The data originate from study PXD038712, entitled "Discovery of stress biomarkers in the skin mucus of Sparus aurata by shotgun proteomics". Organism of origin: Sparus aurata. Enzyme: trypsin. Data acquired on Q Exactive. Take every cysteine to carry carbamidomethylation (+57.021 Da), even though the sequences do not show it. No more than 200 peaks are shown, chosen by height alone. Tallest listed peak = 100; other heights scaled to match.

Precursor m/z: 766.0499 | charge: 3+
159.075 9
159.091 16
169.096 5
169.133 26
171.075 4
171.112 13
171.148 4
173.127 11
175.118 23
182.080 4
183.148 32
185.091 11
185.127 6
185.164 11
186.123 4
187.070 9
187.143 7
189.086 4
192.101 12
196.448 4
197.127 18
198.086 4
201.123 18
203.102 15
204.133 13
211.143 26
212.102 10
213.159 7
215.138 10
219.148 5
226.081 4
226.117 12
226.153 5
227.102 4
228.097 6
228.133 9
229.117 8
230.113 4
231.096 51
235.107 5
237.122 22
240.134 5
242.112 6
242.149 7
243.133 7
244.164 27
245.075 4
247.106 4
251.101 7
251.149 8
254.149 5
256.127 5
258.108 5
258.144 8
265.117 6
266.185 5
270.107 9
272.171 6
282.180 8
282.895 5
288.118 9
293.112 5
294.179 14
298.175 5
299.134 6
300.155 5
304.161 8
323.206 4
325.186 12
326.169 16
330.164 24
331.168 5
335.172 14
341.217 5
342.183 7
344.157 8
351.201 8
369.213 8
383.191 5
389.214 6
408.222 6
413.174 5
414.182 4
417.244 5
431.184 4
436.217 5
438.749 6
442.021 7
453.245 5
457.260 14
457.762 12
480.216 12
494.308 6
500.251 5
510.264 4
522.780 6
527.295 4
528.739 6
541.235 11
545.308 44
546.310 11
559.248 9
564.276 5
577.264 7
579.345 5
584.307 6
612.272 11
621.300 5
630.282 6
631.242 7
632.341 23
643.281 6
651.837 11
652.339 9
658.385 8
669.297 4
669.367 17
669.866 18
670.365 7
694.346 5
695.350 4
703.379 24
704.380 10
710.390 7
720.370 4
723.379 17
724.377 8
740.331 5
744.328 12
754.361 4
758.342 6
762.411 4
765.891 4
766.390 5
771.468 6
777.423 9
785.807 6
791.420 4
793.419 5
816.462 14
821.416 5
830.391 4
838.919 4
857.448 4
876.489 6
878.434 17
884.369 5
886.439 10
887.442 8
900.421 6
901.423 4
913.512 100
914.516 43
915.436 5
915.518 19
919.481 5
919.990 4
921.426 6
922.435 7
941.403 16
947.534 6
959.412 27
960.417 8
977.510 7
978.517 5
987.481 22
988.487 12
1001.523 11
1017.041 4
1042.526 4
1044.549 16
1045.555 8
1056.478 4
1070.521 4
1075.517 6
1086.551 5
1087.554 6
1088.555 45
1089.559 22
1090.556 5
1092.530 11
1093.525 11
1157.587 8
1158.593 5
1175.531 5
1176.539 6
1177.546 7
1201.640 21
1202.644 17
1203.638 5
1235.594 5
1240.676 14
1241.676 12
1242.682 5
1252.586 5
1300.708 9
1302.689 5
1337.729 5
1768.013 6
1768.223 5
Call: SSAGGAGAAGASGGPPVMPLASPLMGK
Conf.: firm
Formula: C97H162N28O32S2; Calculated monoisotopic mass: 2295.1351 Da; Precursor error: -3.2 ppm; Intensity explained: 33%; Precursor neutral mass: 2295.128 Da; Residues the ladder does not order: S1-A6, G7-A8, G10-A11, S12-G14, P16-V17, P23-L24, G26-K27
Explained peaks: 204.133 [y2] | 335.172 [y3] | 545.308 [y5] | 632.341 [y6] | 703.379 [y7] | 816.462 [y8] | 913.512 [y9] | 457.260 [y9(2+)] | 1044.549 [y10] | 522.780 [y10(2+)] | 1240.676 [y12] | 1337.729 [y13] | 669.367 [y13(2+)] | 431.184 [b6] | 559.248 [b8] | 630.282 [b9] | 758.342 [b11] | 959.412 [b14] | 1252.586 [b17] | 186.123 [y2-18] | 228.097 [b3-18] | 413.174 [b6-18] | 541.235 [b8-18] | 612.272 [b9-18] | 669.297 [b10-18] | 740.331 [b11-18] | 941.403 [b14-18] | 212.102 [int. GGP] | 256.127 [int. ASP] | 282.180 [int. PLA] | 294.179 [int. PPV] | 298.175 [int. SPL] | 299.134 [int. SGGP] | 342.183 [int. MPL] | 351.201 [int. GPPV] | 369.213 [int. PLAS] | 579.345 [int. PLASPL] | 457.762 [y9(2+) iso1] | 546.310 [y5 iso1] | 669.866 [y13(2+) iso1] | 670.365 [y13(2+) iso2] | 704.380 [y7 iso1] | 914.516 [y9 iso1] | 915.518 [y9 iso2] | 960.417 [b14 iso1] | 1045.555 [y10 iso1] | 1241.676 [y12 iso1] | 1242.682 [y12 iso2]
Probable co-eluting peptide: TEVLSDDLLQIER/2 at m/z 765.91, with 175.118 [y1] | 231.096 [b2] | 304.161 [y2] | 330.164 [b3] | 417.244 [y3] | 658.385 [y5] | 771.468 [y6] | 1001.523 [y8] | 1088.555 [y9] | 1201.640 [y10] | 1300.708 [y11]